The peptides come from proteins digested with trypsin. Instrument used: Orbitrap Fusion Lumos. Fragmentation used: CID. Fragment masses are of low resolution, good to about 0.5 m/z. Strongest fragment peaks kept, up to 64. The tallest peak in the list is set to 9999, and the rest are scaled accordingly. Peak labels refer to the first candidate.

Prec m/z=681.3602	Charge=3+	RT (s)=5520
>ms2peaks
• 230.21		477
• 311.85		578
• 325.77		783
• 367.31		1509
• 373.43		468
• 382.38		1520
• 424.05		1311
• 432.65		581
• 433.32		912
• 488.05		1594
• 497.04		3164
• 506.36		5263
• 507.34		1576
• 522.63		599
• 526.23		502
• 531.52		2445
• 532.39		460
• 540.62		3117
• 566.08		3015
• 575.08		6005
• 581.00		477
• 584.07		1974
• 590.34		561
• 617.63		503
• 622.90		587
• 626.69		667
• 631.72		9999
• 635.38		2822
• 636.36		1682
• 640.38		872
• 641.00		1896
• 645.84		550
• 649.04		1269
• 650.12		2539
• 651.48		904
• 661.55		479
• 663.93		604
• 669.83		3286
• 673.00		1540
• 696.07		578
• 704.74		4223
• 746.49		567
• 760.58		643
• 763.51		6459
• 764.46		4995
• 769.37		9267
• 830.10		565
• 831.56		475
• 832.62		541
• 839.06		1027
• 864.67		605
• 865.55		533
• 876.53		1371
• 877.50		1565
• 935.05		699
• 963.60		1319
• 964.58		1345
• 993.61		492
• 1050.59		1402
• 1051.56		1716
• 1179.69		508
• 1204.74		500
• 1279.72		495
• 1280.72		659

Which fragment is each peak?
b3(2+) (325.77); b1 (367.31); b4(2+) or y6(2+) (382.38); b6(2+) (497.04); y4 (506.36); y4 iso1 (507.34); b7-H2O(2+) (531.52); b7(2+) (540.62); b8-H2O(2+) (575.08); y10-H2O(2+) (581.00); b8(2+) (584.07); y5 (635.38); y11(2+) or b9(2+) (640.38); b10(2+) (704.74); b4 or y6 (763.51); b11(2+) (769.37); b5 (864.67); y7 (876.53); y8 (963.60); a6 (964.58); y9 (1050.59)

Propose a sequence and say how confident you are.
(tmt)-HPWLTQSSIQEPSFR [secure, 99%]

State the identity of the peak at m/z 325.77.
m/z 325.77 is due to b3(2+), that is, the first 3 residues (HPW), charge 2+.

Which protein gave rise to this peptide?
Serine/threonine-protein kinase 17A (STK17A, Q9UEE5), residues 318 to 332.